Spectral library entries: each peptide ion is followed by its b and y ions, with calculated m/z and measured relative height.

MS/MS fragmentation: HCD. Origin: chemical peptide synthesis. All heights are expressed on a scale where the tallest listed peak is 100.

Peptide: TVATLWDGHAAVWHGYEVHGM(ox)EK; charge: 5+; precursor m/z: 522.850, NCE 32
147.1128(19) y1
201.1234(100) b2
276.1554(6) y2
309.1392(11) y5 2+
358.6734(11) y6 2+
401.5135(5) y10 3+
423.1908(8) y3
463.5399(5) y11 3+
480.2122(32) y4
496.5627(2) y12 3+
533.2371(25) y9 2+
543.9208(2) y14 3+
589.6071(13) y15 3+
601.7666(39) y10 2+
608.6143(27) y16 3+
617.2712(25) y5
646.9565(53) y17 3+
694.8062(12) y11 2+
708.9830(88) y18 3+
716.3396(16) y6
744.3405(8) y12 2+
746.6777(38) y19 3+
779.8590(21) y13 2+
780.3602(16) y20 3+
815.3776(29) y14 2+
845.3822(11) y7
883.9070(8) y15 2+
912.4177(13) y16 2+
969.9312(20) y17 2+
1008.4455(9) y8
1062.9708(6) y18 2+
1065.4669(34) y9
1202.5259(8) y10
1388.6052(4) y11

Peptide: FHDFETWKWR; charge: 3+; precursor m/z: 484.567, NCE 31
175.1190(28) y1
245.1503(4) y3 2+
285.1346(72) b2
338.1899(11) y4 2+
361.1983(84) y2
388.7137(21) y5 2+
400.1616(27) b3
453.2350(9) y6 2+
489.2932(100) y3
526.7692(20) y7 2+
547.2300(11) b4
584.2827(67) y8 2+
652.8122(31) y9 2+
675.3726(52) y4
676.2725(15) b5
776.4202(43) y5
905.4628(25) y6
1052.5312(9) y7
1167.5582(8) y8

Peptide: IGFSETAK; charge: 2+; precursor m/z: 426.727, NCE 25
147.1128(1) y1
171.1128(16) b2
218.1499(2) y2
318.1812(1) b3
319.1976(4) y3
341.6740(5) y6 2+
448.2402(3) y4
535.2722(17) y5
682.3406(34) y6
739.3621(100) y7

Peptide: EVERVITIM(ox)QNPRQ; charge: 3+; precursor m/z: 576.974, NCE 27
147.0764(11) y1
200.6188(6) y3 2+
229.1183(6) b2
257.6346(2) b4 2+
303.1775(4) y2
307.1689(3) b5 2+
321.6695(4) y5 2+
363.7109(3) b6 2+
395.1872(32) y6 2+
400.2303(100) y3
414.2347(9) b7 2+
451.7293(14) y7 2+
470.7767(2) b8 2+
502.2531(5) y8 2+
514.2732(58) y4
544.2944(13) b9 2+
558.7952(1) y9 2+
613.3304(13) b5
642.3318(92) y5
665.3452(3) b11 2+
686.3799(4) y11 2+
726.4145(26) b6
750.9012(29) y12 2+
789.3672(74) y6
791.9221(6) b13 2+
800.4354(3) y13 2+
827.4622(42) b7
902.4512(12) y7
940.5462(29) b8
1003.4990(11) y8
1087.5817(8) b9

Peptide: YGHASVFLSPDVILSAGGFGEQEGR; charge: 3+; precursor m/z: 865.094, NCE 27
175.1190(2) y1
232.1404(11) y2
358.1510(3) b3
361.1830(6) y3
411.6907(1) y7 2+
429.1881(3) b4
468.7121(2) y9 2+
481.7402(3) b9 2+
489.2416(10) y4
504.2307(3) y10 2+
516.2201(2) b5
547.7467(4) y11 2+
587.7800(19) b11 2+
604.2888(6) y12 2+
615.2885(9) b6
618.2842(9) y5
637.3142(47) b12 2+
675.3057(39) y6
693.8563(26) b13 2+
750.3983(7) b14 2+
762.3569(7) b7
793.9143(5) b15 2+
816.4048(3) y16 2+
822.3741(17) y7
829.4329(1) b16 2+
857.9436(2) b17 2+
875.4410(19) b8
879.3955(36) y8
886.4543(3) b18 2+
936.4170(100) y9
962.4730(27) b9
1007.4541(35) y10
1094.4861(57) y11
1174.5527(9) b11
1207.5702(21) y12
1273.6212(21) b12
1320.6543(6) y13
1386.7052(14) b13
1499.7893(3) b14

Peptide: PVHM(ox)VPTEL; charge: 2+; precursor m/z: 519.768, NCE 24
132.1019(28) y1
197.1284(4) b2
261.1445(11) y2
290.6492(2) b5 2+
334.1874(3) b3
339.1756(6) b6 2+
362.1922(4) y3
389.6995(17) b7 2+
454.2207(100) b8 2+
459.2449(60) y4
481.2228(14) b4
558.3134(3) y5
580.2912(85) b5
677.3439(5) b6
778.3916(31) b7
842.4077(2) y7
907.4342(46) b8

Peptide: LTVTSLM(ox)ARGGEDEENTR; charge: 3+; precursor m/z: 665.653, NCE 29
175.1190(2) y1
215.1390(22) b2
390.2096(2) y3
415.2551(3) b4
519.2521(2) y4
581.7578(2) y10 2+
617.2764(6) y11 2+
648.2947(10) y5
690.7941(11) y12 2+
738.8536(1) b14 2+
747.3361(15) y13 2+
763.3217(2) y6
790.8521(43) y14 2+
841.3759(100) y15 2+
890.9102(90) y16 2+
941.4340(31) y17 2+
1006.4072(3) y9

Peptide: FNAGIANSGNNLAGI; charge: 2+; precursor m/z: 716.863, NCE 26
132.1019(45) y1
189.1234(100) y2
260.1605(67) y3
262.1186(50) b2
333.1557(26) b3
373.2445(11) y4
390.1772(33) b4
503.2613(64) b5
574.2984(30) b6
658.3519(10) y7
688.3413(33) b7
745.3839(26) y8
775.3734(8) b8
859.4268(18) y9
930.4639(36) y10
946.4377(8) b10
1060.4806(78) b11
1173.5647(34) b12
1244.6018(10) b13
1301.6233(13) b14

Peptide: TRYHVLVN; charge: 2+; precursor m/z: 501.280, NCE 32
133.0608(30) y1
232.1292(23) y2
258.1561(4) b2
279.6428(35) b4 2+
329.1770(100) b5 2+
345.2133(2) y3
385.7190(63) b6 2+
435.2532(12) b7 2+
558.2783(99) b4
657.3467(74) b5
770.4308(47) b6
869.4992(9) b7

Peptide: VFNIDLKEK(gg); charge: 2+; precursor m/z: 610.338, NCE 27
247.1441(40) b2
261.1557(9) y1
361.1870(53) b3
390.1983(8) y2
430.2478(3) y6 2+
474.2711(9) b4
487.2693(10) y7 2+
518.2933(24) y3
560.8035(16) y8 2+
589.2980(6) b5
631.3774(34) y4
702.3821(2) b6
746.4043(100) y5
859.4883(42) y6
959.5197(4) b8
973.5313(92) y7
1120.5997(10) y8

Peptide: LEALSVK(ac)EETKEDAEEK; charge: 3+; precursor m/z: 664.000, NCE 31
147.1128(20) y1
243.1339(65) b2
276.1554(9) y2
314.1711(36) b3
476.2351(9) y4
689.3226(28) y11 2+
738.8569(21) y12 2+
782.3729(80) y13 2+
838.9149(10) y14 2+
874.4335(100) y15 2+
938.9548(22) y16 2+
949.4473(8) y8
1078.4899(6) y9
1207.5325(16) y10
1377.6379(10) y11

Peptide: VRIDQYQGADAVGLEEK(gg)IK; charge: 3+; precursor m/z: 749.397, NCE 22
147.1128(7) y1
256.1768(1) b2
260.1969(4) y2
388.2085(3) b6 2+
437.2556(3) y6 2+
452.2378(5) b7 2+
465.7664(9) y7 2+
480.7485(9) b8 2+
484.2878(3) b4
502.3347(3) y3
515.3006(13) y8 2+
516.2671(6) b9 2+
550.8192(5) y9 2+
573.7805(34) b10 2+
608.3326(3) y10 2+
609.2991(57) b11 2+
612.3464(7) b5
631.3774(11) y4
658.8333(24) b12 2+
672.3619(4) y12 2+
687.3441(15) b13 2+
736.3912(2) y13 2+
743.8860(5) b14 2+
760.4199(26) y5
775.4097(9) b6
808.4073(5) b15 2+
872.9286(2) b16 2+
873.5040(17) y6
903.4683(12) b7
930.5255(100) y7
960.4897(5) b8
993.9976(5) b17 2+
1029.5939(21) y8
1031.5269(7) b9
1050.5397(9) b18 2+
1100.6310(6) y9
1146.5538(8) b10
1215.6580(7) y10
1217.5909(24) b11
1316.6593(6) b12
1343.7166(6) y12
1373.6808(5) b13

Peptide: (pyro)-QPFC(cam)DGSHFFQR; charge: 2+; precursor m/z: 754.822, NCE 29
175.1190(51) y1
209.0921(23) b2
303.1775(51) y2
356.1605(7) b3
411.2063(2) y6 2+
439.7170(34) y7 2+
450.2459(99) y3
497.2305(12) y8 2+
516.1911(10) b4
577.2458(57) y9 2+
597.3143(94) y4
631.2181(20) b5
650.7800(50) y10 2+
688.2396(8) b6
699.3064(4) y11 2+
734.3733(73) y5
775.2715(5) b7
821.4053(29) y6
878.4268(100) y7
912.3305(38) b8
993.4537(59) y8
1059.3989(27) b9
1153.4844(16) y9
1206.4673(15) b10
1300.5527(12) y10
1334.5259(14) b11

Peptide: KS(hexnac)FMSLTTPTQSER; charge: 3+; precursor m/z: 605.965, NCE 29
175.1190(18) y1
359.1799(36) y6 2+
409.7038(7) y7 2+
519.2521(5) y4
620.2998(9) y5
699.3401(6) y12 2+
717.3526(100) y6
818.4003(35) y7
919.4479(45) y8
1032.5320(19) y9
1119.5641(41) y10
1250.6045(6) y11
1397.6730(8) y12